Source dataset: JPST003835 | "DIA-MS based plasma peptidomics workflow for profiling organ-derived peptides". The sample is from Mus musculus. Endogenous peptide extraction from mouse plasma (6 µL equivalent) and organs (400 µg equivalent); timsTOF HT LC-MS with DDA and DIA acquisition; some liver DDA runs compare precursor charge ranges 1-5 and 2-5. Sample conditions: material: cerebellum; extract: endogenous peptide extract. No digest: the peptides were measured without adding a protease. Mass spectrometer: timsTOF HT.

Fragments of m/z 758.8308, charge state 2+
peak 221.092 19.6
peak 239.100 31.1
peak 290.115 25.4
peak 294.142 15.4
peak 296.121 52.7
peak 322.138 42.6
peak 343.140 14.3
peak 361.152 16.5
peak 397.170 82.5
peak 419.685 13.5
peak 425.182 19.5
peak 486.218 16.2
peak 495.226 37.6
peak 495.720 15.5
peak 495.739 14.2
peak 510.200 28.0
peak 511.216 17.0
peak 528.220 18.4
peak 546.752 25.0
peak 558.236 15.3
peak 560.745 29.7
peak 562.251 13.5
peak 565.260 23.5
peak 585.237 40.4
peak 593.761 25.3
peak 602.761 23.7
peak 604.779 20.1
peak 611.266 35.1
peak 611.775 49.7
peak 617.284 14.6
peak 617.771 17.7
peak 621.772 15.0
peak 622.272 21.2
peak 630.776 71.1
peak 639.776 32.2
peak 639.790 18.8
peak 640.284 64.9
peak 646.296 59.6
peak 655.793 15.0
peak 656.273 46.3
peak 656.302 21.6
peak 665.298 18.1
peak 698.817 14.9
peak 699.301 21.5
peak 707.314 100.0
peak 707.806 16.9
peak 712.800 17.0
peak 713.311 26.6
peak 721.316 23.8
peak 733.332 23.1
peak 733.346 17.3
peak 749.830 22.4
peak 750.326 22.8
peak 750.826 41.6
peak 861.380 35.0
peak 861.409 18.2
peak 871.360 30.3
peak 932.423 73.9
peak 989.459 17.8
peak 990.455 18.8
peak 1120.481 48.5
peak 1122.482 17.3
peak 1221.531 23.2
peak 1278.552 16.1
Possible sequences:
  MGSNKGASQAGMTGYG - 99%
PTMs: none
Formula: C60H97N19O23S2
Monoisotopic mass: 1515.6446 Da
Share of listed intensity explained: 60%
Cleavages seen: 9 of 15
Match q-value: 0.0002
Species: Mus musculus
Measured neutral mass: 1515.647 Da
Interpreted peaks: 239.100 y2, 296.121 y3, 397.170 y4, 528.220 y5, 585.237 y6, 656.273 y7, 871.360 y9, 646.296 b7, 733.332 b8, 861.380 b9, 932.423 b10, 989.459 b11, 495.226 b11++, 1120.481 b12, 560.745 b12++, 1221.531 b13, 611.266 b13++, 1278.552 b14, 639.776 b14++, 721.316 b15++, 221.092 y2-H2O, 510.200 y5-H2O, 655.793 y14-H2O++, 558.236 b6-NH3, 486.218 b11-H2O++, 602.761 b13-NH3++, 630.776 b14-H2O++, 712.800 b15-NH3++, 749.830 p-H2O++, 750.326 p-NH3++, 290.115 internal GMT, 322.138 internal TGY, 361.152 internal AGMT, 990.455 b11 M+1